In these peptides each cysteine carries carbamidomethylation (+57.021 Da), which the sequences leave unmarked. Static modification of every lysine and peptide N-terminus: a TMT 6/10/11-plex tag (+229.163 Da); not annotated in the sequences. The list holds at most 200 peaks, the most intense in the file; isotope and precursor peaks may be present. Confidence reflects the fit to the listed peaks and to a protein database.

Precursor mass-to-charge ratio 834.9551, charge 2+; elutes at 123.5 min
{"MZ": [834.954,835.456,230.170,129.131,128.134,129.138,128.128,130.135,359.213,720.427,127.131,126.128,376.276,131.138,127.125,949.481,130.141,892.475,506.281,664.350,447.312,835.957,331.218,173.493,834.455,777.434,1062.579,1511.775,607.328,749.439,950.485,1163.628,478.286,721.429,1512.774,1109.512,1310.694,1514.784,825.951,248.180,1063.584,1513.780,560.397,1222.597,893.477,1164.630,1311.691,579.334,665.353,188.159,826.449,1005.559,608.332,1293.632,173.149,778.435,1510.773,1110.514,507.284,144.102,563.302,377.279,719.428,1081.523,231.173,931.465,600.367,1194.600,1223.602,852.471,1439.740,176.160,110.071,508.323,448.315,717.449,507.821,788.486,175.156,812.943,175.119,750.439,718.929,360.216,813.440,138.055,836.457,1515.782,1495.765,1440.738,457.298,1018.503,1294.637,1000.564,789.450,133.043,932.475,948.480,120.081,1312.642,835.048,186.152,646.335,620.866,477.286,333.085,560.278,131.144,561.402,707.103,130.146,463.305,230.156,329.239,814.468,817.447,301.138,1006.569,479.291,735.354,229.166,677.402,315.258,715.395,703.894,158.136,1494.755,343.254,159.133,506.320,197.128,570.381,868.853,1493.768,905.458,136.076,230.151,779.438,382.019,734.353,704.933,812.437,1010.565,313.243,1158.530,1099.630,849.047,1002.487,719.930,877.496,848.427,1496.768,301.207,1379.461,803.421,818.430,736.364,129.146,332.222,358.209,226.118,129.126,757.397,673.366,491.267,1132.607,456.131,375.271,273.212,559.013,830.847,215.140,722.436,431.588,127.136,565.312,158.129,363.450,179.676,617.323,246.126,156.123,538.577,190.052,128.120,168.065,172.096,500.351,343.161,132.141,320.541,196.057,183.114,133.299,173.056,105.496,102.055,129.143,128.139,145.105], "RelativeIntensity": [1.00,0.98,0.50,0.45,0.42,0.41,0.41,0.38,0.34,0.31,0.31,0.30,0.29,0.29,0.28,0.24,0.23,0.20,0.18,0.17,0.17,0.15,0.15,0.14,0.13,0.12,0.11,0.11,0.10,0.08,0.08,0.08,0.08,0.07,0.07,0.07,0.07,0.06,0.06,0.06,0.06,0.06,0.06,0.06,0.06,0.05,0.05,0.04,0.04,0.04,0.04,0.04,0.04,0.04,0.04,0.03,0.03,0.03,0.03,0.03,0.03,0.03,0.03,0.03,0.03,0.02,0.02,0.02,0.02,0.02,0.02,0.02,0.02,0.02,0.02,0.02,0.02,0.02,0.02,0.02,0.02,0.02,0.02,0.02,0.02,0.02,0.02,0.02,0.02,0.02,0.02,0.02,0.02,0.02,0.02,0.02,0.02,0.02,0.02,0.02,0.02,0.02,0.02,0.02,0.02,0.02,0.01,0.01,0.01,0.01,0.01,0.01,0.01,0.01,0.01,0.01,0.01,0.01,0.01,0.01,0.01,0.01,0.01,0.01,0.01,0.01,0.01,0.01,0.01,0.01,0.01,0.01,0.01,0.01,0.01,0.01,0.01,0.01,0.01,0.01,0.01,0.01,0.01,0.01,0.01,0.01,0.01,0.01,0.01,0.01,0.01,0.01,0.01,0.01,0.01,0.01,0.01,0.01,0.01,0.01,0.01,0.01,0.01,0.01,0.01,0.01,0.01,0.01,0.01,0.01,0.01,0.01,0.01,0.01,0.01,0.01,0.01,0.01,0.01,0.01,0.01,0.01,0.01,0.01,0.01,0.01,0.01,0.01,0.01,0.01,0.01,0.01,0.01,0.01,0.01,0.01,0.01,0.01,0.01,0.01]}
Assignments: 376.276 y1, 447.312 y2, 560.397 y3, 720.427 y4, 892.475 y6, 1005.559 y7, 1062.579 y8, 1163.628 y9, 1310.694 y10, 359.213 b1, 506.281 b2, 607.328 b3, 664.350 b4, 777.434 b5, 949.481 b7, 1109.512 b8, 1222.597 b9, 1293.632 b10, 818.430 y5-NH3, 646.335 b4-H2O, 931.465 b7-H2O, 331.218 a1, 478.286 a2, 579.334 a3, 749.439 a5, 1081.523 a8, 1194.600 a9, 825.951 precursor-H2O^2, 834.954 precursor^2, 173.056 int(GN(deam)), 333.085 int(GN(deam)C), 343.161 int(GLGN(deam)), 102.055 Imm-E, 120.081 Imm-F, 133.043 Imm-C(cam), 230.170 whole tag, 126.128 tag reporter, 127.125 tag reporter, 127.131 tag reporter, 127.136 tag reporter, 128.128 tag reporter, 128.134 tag reporter, 128.139 tag reporter, 129.126 tag reporter, 129.131 tag reporter, 129.138 tag reporter, 129.143 tag reporter, 129.146 tag reporter, 130.135 tag reporter, 130.141 tag reporter, 130.146 tag reporter, 131.138 tag reporter, 131.144 tag reporter, 132.141 tag reporter isotope, 231.173 whole tag isotope, 332.222 a1 isotope, 360.216 b1 isotope, 377.279 y1 isotope, 448.315 y2 isotope, 479.291 a2 isotope, 507.284 b2 isotope, 561.402 y3 isotope, 608.332 b3 isotope, 665.353 b4 isotope, 721.429 y4 isotope, 722.436 y4 2nd isotope, 750.439 a5 isotope, 778.435 b5 isotope, 779.438 b5 2nd isotope, 826.449 precursor-H2O^2 isotope, 835.456 precursor^2 isotope, 835.957 precursor^2 2nd isotope, 836.457 precursor^2 3rd isotope, 893.477 y6 isotope, 932.475 b7-H2O isotope, 950.485 b7 isotope, 1006.569 y7 isotope, 1063.584 y8 isotope, 1110.514 b8 isotope, 1164.630 y9 isotope, 1223.602 b9 isotope, 1294.637 b10 isotope, 1311.691 y10 isotope
Putative peptide: EFTGLGN(deam)CLAK - 0.99
Modifications: deamidation on N7 | Chemical formula: C68[13C]8H123N15[15N]2O22S | Error: -0.1 ppm | Species: Sus scrofa

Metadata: The sample was taken from Sus scrofa domesticus. Conditions of this sample: strain: Large White; material: myocardial tissue. Proteins were proteolysed with trypsin. Instrument and fragmentation method: Orbitrap Fusion, HCD.